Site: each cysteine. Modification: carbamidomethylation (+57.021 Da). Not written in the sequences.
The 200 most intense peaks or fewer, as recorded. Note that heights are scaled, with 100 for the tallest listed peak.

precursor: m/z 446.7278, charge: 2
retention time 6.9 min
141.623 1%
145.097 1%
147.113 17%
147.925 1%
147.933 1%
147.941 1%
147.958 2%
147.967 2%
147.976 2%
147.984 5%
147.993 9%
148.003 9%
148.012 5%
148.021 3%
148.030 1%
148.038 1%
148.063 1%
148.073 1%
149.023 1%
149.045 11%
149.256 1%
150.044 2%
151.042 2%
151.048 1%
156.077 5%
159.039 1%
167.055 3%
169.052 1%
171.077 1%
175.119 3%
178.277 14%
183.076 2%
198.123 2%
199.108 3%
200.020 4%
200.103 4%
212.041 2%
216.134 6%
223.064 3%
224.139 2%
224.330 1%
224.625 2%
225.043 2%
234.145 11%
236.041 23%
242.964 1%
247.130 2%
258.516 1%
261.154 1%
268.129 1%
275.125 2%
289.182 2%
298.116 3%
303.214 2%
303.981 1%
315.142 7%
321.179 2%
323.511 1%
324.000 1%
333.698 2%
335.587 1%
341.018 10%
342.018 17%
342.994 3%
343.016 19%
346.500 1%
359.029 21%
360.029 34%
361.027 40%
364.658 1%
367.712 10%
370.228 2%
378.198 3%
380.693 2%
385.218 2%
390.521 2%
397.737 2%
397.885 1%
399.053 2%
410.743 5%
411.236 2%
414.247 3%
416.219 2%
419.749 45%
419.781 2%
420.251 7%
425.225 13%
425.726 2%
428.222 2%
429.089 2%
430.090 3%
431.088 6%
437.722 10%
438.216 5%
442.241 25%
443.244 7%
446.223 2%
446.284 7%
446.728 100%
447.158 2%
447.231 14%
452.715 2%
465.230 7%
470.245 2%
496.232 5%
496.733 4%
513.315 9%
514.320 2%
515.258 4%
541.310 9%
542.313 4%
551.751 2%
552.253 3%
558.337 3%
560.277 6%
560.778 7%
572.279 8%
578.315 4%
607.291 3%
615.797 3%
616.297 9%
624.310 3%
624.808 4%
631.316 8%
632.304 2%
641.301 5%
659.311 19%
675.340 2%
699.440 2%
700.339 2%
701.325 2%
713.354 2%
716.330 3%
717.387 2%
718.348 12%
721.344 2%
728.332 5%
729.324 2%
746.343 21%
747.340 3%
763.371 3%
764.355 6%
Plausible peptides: {"(carb)-DRISGSSK": 0.80, "another sequence or form": 0.20}
Precursor neutral mass: 891.441 Da
Labelled peaks: y1 at 147.113; y2 at 234.145; y3 at 321.179; y4 at 378.198; y5 at 465.230; y6 at 578.315; y7^2+ at 367.712; b1 at 159.039; b2 at 315.142; b3 at 428.222; b4 at 515.258; b5 at 572.279; b6 at 659.311; b7 at 746.343; y2-18 at 216.134; y7-17 at 717.387; b2-17 at 298.116; b6-18 at 641.301; b7-18 at 728.332; a6 at 631.316; a7 at 718.348; parent-18^2+ at 437.722; parent-17^2+ at 438.216; parent^2+ at 446.728; internal RISG at 414.247; parent^2+ isotope at 447.231; b7 isotope at 747.340

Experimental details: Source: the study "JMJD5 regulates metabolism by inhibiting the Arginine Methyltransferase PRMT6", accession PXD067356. The study's record names Homo sapiens and Mus musculus. The sample: genotype: JMJD5 catalytically dead mutant. Protease: trypsin. How were the spectra acquired? On Orbitrap Fusion Lumos, using HCD.